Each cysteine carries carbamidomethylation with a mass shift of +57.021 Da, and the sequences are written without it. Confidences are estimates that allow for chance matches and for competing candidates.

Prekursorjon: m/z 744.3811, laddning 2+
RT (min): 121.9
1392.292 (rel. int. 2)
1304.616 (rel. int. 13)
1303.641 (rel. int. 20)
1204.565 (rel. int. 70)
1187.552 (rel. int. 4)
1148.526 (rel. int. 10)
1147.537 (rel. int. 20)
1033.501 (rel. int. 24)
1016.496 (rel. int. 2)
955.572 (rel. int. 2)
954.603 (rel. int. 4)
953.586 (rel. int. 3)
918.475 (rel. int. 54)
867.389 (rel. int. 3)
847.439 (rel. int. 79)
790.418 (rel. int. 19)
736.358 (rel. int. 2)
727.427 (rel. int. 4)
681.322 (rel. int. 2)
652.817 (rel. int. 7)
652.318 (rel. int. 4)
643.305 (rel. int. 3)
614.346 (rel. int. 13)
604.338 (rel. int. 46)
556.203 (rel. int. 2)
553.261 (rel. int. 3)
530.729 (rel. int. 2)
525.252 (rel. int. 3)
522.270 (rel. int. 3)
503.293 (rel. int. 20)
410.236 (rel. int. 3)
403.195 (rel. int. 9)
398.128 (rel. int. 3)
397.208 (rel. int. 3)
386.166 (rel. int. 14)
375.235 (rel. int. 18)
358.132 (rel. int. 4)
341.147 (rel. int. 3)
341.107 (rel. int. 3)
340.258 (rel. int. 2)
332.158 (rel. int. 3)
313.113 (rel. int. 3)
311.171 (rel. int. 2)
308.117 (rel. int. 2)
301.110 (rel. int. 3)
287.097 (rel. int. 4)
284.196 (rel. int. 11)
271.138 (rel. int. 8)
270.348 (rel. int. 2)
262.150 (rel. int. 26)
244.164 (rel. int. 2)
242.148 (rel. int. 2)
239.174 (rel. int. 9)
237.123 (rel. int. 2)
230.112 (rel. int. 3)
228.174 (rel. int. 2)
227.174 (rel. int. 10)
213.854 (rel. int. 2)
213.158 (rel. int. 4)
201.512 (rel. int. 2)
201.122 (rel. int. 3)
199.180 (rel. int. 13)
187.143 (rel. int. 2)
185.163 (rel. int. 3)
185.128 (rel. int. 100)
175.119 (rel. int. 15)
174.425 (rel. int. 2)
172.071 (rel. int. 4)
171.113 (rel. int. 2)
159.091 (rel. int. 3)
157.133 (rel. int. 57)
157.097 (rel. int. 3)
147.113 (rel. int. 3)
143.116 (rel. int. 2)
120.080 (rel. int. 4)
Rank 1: ALVGNDAGWTQISR (confidence 99%)
Mods: none | Monoisotopic mass: 1486.7528 Da | Matched intensity: 78% | Backbone bonds with an ion: 12 of 13 | Species: Homo sapiens | Residues whose order the peaks leave open: A1-L2
Fragment matches: y1 175.119, y2 262.150, y3 375.235, y4 503.293, y5 604.338, y6 790.418, y7 847.439, y8 918.475, y9 1033.501, y10 1147.537, y11 1204.565, y12 1303.641, y12^2 652.318, b2 185.128, b3 284.196, b6-NH3 553.261, b8-NH3 681.322, b9-NH3 867.389, a2 157.133, internal VG 157.097, internal GN 172.071, internal LV-CO 185.163, internal IS 201.122, internal LV 213.158, internal TQ 230.112, internal QI 242.148, internal VGN 271.138, internal GND 287.097, internal GNDA 358.132, internal VGND 386.166, imm. W 159.091

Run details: The sample derives from Homo sapiens. Recorded for this sample: material: colorectal tissue, microdissected cells (FFPE); clinical group: cancer. Ion dissociation was performed by HCD.